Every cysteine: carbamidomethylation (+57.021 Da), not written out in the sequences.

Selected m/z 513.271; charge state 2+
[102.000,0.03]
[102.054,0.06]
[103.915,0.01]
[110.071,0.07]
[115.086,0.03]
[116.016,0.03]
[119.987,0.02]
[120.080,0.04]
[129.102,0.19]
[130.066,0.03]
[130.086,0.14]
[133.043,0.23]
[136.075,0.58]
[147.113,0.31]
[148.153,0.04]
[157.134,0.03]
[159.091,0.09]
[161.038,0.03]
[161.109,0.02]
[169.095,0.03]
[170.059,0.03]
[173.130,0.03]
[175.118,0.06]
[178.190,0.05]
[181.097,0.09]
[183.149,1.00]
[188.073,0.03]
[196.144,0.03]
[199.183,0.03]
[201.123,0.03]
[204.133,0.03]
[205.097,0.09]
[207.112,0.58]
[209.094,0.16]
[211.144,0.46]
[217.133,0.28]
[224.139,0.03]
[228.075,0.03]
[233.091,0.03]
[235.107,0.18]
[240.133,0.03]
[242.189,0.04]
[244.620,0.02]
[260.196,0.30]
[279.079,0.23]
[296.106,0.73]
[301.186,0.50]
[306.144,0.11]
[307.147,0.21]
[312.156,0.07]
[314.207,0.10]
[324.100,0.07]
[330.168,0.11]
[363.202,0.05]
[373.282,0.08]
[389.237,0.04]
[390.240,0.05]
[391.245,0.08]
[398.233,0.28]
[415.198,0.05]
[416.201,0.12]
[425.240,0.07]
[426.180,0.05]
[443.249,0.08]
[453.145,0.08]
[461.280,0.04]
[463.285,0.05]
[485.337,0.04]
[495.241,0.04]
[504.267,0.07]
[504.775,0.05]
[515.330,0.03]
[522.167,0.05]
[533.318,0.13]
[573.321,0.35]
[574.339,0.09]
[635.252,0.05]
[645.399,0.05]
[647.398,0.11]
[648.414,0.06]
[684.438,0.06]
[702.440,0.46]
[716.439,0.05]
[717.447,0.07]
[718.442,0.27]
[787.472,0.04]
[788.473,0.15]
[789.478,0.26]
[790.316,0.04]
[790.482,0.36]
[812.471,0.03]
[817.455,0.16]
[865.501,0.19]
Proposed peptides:
1. CYESLILK (high)
Monoisotopic mass: 1024.5263 Da
Cleavages seen: 6 of 7
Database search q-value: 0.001
Measured neutral mass: 1024.527 Da
Peak annotations:
102.05	immonium E
129.10	y1-H2O
130.09	y1-NH3
133.04	a1
136.08	immonium Y
147.11	y1
260.20	y2
296.11	a2
312.16	internal ESL-H2O
314.21	internal SLI
324.10	b2
330.17	internal ESL
373.28	y3
443.25	internal ESLI
453.15	b3
504.27	parent-H2O 2+
522.17	b4-H2O
635.25	b5-H2O
684.44	y6-H2O
702.44	y6
865.50	y7

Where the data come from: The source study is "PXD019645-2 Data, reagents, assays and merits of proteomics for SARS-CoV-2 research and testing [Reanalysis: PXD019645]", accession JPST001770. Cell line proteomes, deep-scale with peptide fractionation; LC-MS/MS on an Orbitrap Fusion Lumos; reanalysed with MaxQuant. The enzyme used for digestion was trypsin. The instrument used was Orbitrap Fusion Lumos.